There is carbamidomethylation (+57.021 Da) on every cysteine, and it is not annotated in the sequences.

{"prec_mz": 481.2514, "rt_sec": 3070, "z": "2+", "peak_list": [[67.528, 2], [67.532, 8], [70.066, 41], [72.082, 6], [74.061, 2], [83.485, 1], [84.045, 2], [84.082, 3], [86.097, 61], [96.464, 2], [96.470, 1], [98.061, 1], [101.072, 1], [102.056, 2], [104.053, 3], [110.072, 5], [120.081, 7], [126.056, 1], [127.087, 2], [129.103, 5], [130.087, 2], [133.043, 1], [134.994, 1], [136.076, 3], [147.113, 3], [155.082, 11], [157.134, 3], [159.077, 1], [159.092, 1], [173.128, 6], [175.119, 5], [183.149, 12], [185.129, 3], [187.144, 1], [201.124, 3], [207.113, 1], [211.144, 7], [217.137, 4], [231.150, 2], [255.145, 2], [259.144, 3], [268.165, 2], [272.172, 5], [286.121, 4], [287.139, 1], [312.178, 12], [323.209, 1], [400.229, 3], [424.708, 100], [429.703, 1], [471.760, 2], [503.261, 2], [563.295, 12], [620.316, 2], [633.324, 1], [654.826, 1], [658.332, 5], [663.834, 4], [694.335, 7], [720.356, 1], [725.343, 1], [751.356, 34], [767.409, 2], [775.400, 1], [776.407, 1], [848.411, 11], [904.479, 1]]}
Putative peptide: LPGMYQPR
Certainty: 0.99
Next best: none in contention
Modifications: none
Molecular formula: C43H68N12O11S
Calculated monoisotopic mass: 960.4851 Da
Bonds covered: 7 of 7
Protein match: T-complex protein 1 subunit beta (WBGene00112286, A0A2A6B8V0)
Location: 594-601
Species: Pristionchus pacificus
Neutral mass: 960.488 Da
Order taken from the database: none
Labelled peaks:
| m/z | ion |
|---|---|
| 175.119 | y1 +R |
| 272.172 | y2 +P |
| 400.229 | y3 +Q |
| 563.295 | y4 +Y |
| 694.335 | y5 +M |
| 751.356 | y6 +G |
| 848.411 | y7 +P |
| 424.708 | y7^2 |
| 211.144 | b2 +LP |
| 268.165 | b3 +G |
| 255.145 | y2-NH3 |
| 183.149 | a2 |
| 127.087 | internal PG-CO |
| 155.082 | internal PG |
| 286.121 | internal PGM |
| 70.066 | Imm-P |
| 84.045 | Imm-Q-NH3 |
| 86.097 | Imm-L/I |
| 101.072 | Imm-Q |
| 104.053 | Imm-M |
| 136.076 | Imm-Y |

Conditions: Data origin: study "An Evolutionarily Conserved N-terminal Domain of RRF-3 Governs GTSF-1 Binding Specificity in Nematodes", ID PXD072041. The study covers Caenorhabditis briggsae and Pristionchus pacificus. Experimental condition: material: whole animals (gravid adults); genotype: wild type; treatment: IgG control (rabbit IgG); time: adult; extract: immunoprecipitation. Peptides were generated by digestion with trypsin. Instrument: Q Exactive Plus (fragmentation by HCD).